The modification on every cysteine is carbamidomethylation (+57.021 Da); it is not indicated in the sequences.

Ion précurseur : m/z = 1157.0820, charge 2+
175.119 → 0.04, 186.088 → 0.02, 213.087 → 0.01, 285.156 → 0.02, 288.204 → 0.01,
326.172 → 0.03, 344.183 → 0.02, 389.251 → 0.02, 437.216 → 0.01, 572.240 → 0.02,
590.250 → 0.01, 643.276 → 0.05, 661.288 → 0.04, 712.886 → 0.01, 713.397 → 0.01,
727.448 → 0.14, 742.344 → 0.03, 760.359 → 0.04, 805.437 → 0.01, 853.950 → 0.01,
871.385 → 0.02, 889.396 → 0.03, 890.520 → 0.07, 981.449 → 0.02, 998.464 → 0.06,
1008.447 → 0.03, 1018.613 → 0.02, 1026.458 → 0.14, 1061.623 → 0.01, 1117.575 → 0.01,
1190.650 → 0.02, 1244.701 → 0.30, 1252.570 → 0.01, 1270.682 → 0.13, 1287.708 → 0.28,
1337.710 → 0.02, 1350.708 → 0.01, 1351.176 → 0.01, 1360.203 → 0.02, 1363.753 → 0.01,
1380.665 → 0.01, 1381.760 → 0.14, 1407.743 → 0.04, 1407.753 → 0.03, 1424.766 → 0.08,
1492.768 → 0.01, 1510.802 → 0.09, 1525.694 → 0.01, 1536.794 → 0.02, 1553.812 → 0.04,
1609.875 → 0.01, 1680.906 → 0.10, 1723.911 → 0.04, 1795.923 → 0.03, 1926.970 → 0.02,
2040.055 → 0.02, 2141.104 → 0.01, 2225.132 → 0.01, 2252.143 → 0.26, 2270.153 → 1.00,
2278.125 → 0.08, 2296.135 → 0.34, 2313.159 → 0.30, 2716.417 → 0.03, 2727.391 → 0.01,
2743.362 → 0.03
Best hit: ETLMDAVEHPEK[Carbamyl]YPQLTIR
Confidence: 90%
Elemental formula: C101H161N27O33S | Monoisotopic mass: 2312.1471 Da | Precursor error: +1.0 ppm | Backbone bonds with an ion: 13 of 18 | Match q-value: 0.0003 | Protein's organism: Enterobacter cloacae | Neutral mass: 2312.149 Da | Order not shown by the fragments: E1-L3, M4-D5, P14-L16
Annotation: 175.119 (y1) | 213.087 (b2-H2O) | 288.204 (y2) | 326.172 (b3-H2O) | 344.183 (b3) | 389.251 (y3) | 437.216 (AVEH internal) | 572.240 (b5-H2O) | 590.250 (b5) | 643.276 (b6-H2O) | 661.288 (b6) | 712.886 (y11++) | 727.448 (y6) | 742.344 (b7-H2O) | 760.359 (b7) | 853.950 (y14-NH3++) | 871.385 (b8-H2O) | 889.396 (b8) | 890.520 (y7) | 998.464 (a9) | 1008.447 (b9-H2O) | 1026.458 (b9) | 1061.623 (y8) | 1190.650 (y9) | 1270.682 (y10-NH3) | 1287.708 (y10) | 1407.743 (y11-NH3) | 1424.766 (y11) | 1536.794 (y12-NH3) | 1553.812 (y12) | 1723.911 (y14) | 2313.159 (parent)

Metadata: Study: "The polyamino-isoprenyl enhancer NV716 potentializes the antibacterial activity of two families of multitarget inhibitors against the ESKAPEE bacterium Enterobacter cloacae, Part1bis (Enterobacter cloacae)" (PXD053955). The sample was taken from Enterobacter cloacae. Sample conditions: strain: ATCC 23355; material: cell lysate; extract: streptavidin enrichment of click-labelled proteins. Protease for the digest: trypsin. Analysis was carried out on Q Exactive Plus. Charge deconvolution was applied to those fragments whose charge was readable.